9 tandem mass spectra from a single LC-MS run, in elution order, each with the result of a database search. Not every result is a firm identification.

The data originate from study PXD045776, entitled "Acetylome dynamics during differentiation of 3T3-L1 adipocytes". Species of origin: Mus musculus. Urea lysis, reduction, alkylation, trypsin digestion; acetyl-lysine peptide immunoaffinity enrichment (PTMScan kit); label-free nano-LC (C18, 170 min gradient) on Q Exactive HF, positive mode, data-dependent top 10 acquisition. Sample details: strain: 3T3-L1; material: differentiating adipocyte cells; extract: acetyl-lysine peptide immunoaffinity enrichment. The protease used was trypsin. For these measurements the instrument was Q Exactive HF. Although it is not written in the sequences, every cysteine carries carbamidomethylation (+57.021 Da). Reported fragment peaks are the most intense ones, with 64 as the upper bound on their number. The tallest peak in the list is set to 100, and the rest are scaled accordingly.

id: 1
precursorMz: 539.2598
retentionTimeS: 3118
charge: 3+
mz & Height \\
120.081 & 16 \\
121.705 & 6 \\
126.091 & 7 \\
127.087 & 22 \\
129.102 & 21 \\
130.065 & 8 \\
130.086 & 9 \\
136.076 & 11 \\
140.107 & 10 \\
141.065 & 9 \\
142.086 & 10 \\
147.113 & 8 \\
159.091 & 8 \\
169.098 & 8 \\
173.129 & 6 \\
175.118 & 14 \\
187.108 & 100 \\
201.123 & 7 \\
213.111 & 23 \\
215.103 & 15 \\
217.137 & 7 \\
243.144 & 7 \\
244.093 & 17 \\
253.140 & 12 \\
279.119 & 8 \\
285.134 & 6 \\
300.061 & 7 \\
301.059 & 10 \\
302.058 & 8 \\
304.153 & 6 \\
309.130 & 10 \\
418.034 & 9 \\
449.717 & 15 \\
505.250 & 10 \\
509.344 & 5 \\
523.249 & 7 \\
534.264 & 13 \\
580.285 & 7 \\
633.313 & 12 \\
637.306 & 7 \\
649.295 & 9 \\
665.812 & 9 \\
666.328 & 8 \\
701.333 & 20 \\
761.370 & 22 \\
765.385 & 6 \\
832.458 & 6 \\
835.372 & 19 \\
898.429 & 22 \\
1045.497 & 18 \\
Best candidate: DVAGDIFHQQCK(+42.01)R
Match confidence: 99%
Lower-ranked matches: n/a
Precursor mass error: +0.2 ppm | Bond coverage: 9 of 12 | Species: Mus musculus
Fragment matches: imm(F) at 120.081; imm(K(ac)-NH3) at 126.091; y1 at 175.118; a2 at 187.108; b2 at 215.103; int. AGD at 244.093; int. FH at 285.134; y6^2 at 449.717; y3 at 505.250; y7^2 at 523.249; y4 at 633.313; y9^2 at 637.306; y10^2 at 665.812; y11^2 at 701.333; y5 at 761.370; y6 at 898.429; y7 at 1045.497

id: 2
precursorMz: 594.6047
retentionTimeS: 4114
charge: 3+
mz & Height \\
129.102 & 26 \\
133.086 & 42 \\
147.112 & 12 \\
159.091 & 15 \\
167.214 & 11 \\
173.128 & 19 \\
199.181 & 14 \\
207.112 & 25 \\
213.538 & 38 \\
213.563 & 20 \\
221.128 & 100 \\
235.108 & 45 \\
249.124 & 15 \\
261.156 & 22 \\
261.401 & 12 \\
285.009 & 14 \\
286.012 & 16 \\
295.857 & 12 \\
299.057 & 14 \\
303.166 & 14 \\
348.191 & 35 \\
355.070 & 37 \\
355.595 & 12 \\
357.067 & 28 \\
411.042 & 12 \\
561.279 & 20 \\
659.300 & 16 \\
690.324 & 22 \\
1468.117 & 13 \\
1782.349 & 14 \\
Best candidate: TFTDHMLM(+15.99)VEWNNK
Match confidence: 55%
Lower-ranked matches: TFTDHM(+15.99)LMVEWNNK 30%
Localization is not certain.
Fragment matches (best match): y1-H2O at 129.102; y1 at 147.112; imm(W) at 159.091; a2 at 221.128; b2 at 249.124; y2 at 261.156; y4 at 561.279; y10^2 at 659.300; y5 at 690.324

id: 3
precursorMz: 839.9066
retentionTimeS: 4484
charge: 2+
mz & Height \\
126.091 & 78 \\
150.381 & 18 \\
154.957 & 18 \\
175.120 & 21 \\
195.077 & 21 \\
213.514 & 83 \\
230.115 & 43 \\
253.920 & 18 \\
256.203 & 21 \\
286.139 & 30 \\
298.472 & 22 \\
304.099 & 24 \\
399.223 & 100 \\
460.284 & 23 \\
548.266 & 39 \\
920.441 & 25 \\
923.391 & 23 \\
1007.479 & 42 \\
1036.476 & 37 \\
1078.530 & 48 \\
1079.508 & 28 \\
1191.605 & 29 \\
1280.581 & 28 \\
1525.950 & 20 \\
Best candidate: IDK(+42.01)LMIEMDGTENK
Match confidence: 90%
Lower-ranked matches: n/a
Precursor mass error: +2.0 ppm | Bond coverage: 4 of 13
Fragment matches: imm(K(ac)-NH3) at 126.091; b3 at 399.223; y5 at 548.266; y8 at 923.391; y9 at 1036.476; y11 at 1280.581

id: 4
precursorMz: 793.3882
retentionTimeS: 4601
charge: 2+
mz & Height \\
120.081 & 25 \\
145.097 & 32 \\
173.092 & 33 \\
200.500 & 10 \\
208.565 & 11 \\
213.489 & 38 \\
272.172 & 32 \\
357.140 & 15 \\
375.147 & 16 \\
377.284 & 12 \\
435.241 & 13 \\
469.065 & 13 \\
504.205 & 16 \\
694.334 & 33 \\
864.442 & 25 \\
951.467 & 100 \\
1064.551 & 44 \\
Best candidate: TASDFISK(+42.01)MQYPR
Match confidence: 99%
Lower-ranked matches: n/a
Precursor mass error: +0.8 ppm | Bond coverage: 8 of 12 | Species: Mus musculus
Fragment matches: imm(F) at 120.081; a2 at 145.097; b2 at 173.092; y2 at 272.172; b4-H2O at 357.140; b4 at 375.147; y3 at 435.241; b5-H2O at 504.205; y5 at 694.334; y6 at 864.442; y7 at 951.467; y8 at 1064.551

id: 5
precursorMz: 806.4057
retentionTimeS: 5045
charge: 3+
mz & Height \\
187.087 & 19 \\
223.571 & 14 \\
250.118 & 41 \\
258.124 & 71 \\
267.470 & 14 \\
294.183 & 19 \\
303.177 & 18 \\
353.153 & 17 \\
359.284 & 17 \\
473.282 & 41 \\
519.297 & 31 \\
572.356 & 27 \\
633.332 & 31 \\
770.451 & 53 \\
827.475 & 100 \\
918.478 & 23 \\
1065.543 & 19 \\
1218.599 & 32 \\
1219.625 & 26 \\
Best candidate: AWIGGVGDCK(+42.01)LGGNYGPTVAVQR
Match confidence: 90%
Lower-ranked matches: n/a
Precursor mass error: -0.2 ppm | Bond coverage: 6 of 22 | Species: Mus musculus
Fragment matches: b2 at 258.124; y2 at 303.177; y4 at 473.282; y5 at 572.356; y7 at 770.451; y8 at 827.475

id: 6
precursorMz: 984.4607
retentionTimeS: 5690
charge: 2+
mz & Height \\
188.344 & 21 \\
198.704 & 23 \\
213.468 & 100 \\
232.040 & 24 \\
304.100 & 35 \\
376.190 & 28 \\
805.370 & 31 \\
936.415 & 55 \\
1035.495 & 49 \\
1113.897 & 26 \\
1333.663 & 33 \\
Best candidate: TDEAAFQK(+42.01)VMSNLDSNR
Match confidence: 90%
Lower-ranked matches: n/a
Precursor mass error: +0.7 ppm | Bond coverage: 5 of 16 | Species: Mus musculus
Fragment matches: y3 at 376.190; y7 at 805.370; y8 at 936.415; y9 at 1035.495; y11 at 1333.663

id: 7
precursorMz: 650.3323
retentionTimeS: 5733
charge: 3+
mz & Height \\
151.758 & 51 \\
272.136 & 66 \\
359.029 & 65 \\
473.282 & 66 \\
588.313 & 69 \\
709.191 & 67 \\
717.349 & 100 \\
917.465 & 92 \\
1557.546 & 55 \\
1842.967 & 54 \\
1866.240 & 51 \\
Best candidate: STSETTALAK(+42.01)SLEDALNR
Match confidence: 55%
Lower-ranked matches: something else 45%
Fragment matches: y2-NH3 at 272.136; y4 at 473.282; y5 at 588.313; y6 at 717.349; y8 at 917.465

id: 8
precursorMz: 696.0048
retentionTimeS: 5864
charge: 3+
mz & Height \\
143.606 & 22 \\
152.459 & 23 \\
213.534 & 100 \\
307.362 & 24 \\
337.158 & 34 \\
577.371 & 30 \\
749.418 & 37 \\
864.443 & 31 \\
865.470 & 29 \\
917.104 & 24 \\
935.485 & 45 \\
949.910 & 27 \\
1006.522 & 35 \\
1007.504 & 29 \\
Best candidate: LNMEAINYMAADGDFK(+42.01)IK
Match confidence: 85%
Lower-ranked matches: LNMEAINYMAADGDFKIK(+42.01) 5%
Localization is not certain.
Precursor mass error: +0.7 ppm | Bond coverage: 5 of 17 | Species: Mus musculus
Fragment matches (best match): y4 at 577.371; y6 at 749.418; y7 at 864.443; y8 at 935.485; y9 at 1006.522

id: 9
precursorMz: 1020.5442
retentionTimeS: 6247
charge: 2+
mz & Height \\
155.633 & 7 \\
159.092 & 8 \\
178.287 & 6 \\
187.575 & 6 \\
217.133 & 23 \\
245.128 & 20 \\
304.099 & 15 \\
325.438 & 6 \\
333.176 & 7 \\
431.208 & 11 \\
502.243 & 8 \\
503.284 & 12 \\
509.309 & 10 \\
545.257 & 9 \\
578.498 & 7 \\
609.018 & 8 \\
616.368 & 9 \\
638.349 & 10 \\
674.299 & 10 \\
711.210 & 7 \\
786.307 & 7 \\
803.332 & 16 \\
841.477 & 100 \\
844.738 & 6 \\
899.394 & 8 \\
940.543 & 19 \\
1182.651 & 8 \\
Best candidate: ALPFWNEEIVPQIK(+42.01)EGK
Match confidence: 90%
Lower-ranked matches: n/a
Precursor mass error: +0.5 ppm | Bond coverage: 6 of 16 | Species: Mus musculus
Fragment matches: imm(W) at 159.092; int. PF-CO at 217.133; int. PF at 245.128; y3 at 333.176; int. PFW at 431.208; y4 at 503.284; int. PQIK(+42.01) at 509.309; y5 at 616.368; int. PQIK(+42.01)E at 638.349; int. PFWNEE at 803.332; y7 at 841.477; y8 at 940.543; y10 at 1182.651